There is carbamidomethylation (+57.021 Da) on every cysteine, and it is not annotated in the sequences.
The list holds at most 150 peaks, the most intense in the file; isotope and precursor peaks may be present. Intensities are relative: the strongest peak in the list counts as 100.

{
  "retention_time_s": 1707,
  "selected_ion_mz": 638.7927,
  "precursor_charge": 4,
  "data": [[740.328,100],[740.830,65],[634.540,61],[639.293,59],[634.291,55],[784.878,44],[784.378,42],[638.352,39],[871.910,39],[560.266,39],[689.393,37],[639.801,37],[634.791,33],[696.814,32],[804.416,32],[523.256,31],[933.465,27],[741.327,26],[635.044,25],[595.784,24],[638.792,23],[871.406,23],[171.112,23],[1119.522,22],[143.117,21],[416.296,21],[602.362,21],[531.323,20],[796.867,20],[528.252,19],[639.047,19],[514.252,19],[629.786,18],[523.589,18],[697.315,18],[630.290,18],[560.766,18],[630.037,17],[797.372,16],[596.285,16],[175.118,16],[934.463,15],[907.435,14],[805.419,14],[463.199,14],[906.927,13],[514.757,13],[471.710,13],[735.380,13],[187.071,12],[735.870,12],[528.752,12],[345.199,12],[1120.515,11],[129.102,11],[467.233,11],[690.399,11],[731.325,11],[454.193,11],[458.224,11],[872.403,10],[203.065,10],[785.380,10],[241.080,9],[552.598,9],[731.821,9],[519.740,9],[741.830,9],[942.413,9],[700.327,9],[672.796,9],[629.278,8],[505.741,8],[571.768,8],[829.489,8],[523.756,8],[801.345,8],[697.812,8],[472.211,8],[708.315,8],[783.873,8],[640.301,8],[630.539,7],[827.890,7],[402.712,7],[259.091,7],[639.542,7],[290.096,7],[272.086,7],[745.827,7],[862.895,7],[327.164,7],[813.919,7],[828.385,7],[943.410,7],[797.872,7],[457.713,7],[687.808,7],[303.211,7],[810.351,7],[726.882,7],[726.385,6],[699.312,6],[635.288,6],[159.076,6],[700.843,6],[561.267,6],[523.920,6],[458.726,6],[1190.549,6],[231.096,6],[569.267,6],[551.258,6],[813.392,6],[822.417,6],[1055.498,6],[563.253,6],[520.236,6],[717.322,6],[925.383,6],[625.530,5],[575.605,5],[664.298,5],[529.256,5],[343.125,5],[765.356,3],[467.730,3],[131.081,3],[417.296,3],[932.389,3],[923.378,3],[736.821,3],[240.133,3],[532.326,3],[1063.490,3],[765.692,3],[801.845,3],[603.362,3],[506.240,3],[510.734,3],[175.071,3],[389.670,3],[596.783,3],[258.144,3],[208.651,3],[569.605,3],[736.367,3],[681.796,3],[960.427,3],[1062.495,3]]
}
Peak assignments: 175.118 [y1] | 303.211 [y2] | 416.296 [y3] | 208.651 [y3++] | 531.323 [y4] | 602.362 [y5] | 689.393 [y6] | 345.199 [y6++] | 804.416 [y7] | 402.712 [y7++] | 933.465 [y8] | 467.233 [y8++] | 1062.495 [y9] | 1119.522 [y10] | 560.266 [y10++] | 1190.549 [y11] | 595.784 [y11++] | 696.814 [y13++] | 740.328 [y14++] | 796.867 [y15++] | 765.356 [y21+++] | 259.091 [b2] | 258.144 [b4++] | 960.427 [b8] | 681.796 [b12++] | 717.322 [b13++] | 745.827 [b14++] | 810.351 [b15++] | 932.389 [b17++] | 458.224 [y8-H2O++] | 551.258 [y10-H2O++] | 687.808 [y13-H2O++] | 731.325 [y14-H2O++] | 241.080 [b2-H2O] | 942.413 [b8-H2O] | 471.710 [b8-H2O++] | 1055.498 [b9-H2O] | 528.252 [b9-H2O++] | 571.768 [b10-H2O++] | 629.278 [b11-H2O++] | 672.796 [b12-H2O++] | 708.315 [b13-H2O++] | 736.821 [b14-H2O++] | 801.345 [b15-H2O++] | 923.378 [b17-H2O++] | 231.096 [a2] | 634.291 [precursor-H2O++++] | 634.540 [precursor-NH3++++] | 638.792 [precursor++++] | 131.081 [int(SA-CO)] | 159.076 [int(SA)] | 175.071 [int(DS-CO)] | 187.071 [int(GE)] | 203.065 [int(DS)] | 272.086 [int(SDS-H2O)] | 290.096 [int(SDS)] | 417.296 [y3 isotope] | 458.726 [y8-H2O++ isotope] | 472.211 [b8-H2O++ isotope] | 528.752 [b9-H2O++ isotope] | 529.256 [b9-H2O++ 2nd isotope] | 532.326 [y4 isotope] | 560.766 [y10++ isotope] | 561.267 [y10++ 2nd isotope] | 596.285 [y11++ isotope] | 596.783 [y11++ 2nd isotope] | 603.362 [y5 isotope] | 634.791 [precursor-NH3++++ isotope] | 635.044 [precursor-NH3++++ 2nd isotope] | 639.047 [precursor++++ isotope] | 690.399 [y6 isotope] | 697.315 [y13++ isotope] | 697.812 [y13++ 2nd isotope] | 731.821 [y14-H2O++ isotope] | 740.830 [y14++ isotope] | 741.327 [y14++ 2nd isotope] | 741.830 [y14++ 3rd isotope] | 765.692 [y21+++ isotope] | 797.372 [y15++ isotope] | 797.872 [y15++ 2nd isotope] | 801.845 [b15-H2O++ isotope] | 805.419 [y7 isotope] | 934.463 [y8 isotope] | 943.410 [b8-H2O isotope] | 1063.490 [y9 isotope]
Leading candidate: EEKKDSNELSDSAGEEDSADLKR 99%
Modifications: none | Calculated mass: 2551.1522 Da | Precursor mass error: -4.1 ppm | Explained intensity: 60% | Source protein: ATPase MORC2 (MORC2, Q9Y6X9) | Position in protein: 768-790 | Neutral mass: 2551.142 Da

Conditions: This one is from Homo sapiens. For digestion, trypsin was used. Fragmented by HCD.